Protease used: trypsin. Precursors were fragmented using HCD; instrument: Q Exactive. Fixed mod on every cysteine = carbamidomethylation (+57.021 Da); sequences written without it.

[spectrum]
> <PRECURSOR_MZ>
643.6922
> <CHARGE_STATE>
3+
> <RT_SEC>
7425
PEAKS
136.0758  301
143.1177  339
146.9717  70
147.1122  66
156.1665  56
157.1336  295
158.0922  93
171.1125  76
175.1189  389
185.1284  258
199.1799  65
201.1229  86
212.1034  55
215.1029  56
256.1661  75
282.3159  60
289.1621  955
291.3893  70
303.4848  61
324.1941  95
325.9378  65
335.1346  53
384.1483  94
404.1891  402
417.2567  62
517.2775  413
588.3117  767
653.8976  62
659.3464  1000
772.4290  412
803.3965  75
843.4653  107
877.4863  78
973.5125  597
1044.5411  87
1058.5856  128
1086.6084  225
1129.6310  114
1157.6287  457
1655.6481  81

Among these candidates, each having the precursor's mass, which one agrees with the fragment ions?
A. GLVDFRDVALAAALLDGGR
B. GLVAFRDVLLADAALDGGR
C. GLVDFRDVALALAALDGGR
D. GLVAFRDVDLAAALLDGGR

C
Matched b and y ions by option: 11 for A, 7 for B, 13 for C and 10 for D.

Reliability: firm, 99%
Annotation: 659.3464 is y7, 289.1621 is y3, 588.3117 is y6, 973.5125 is b9, 1157.6287 is b11, 517.2775 is y5, 772.4290 is y8, 404.1891 is y4, 175.1189 is y1, 143.1177 is a2, 157.1336 is int. AL-CO, 185.1284 is int. AL, 1086.6084 is b10, 1129.6310 is a11, 843.4653 is y9, 158.0922 is y1-NH3, 171.1125 is b2, 256.1661 is int. ALA, 803.3965 is b7, 215.1029 is int. VD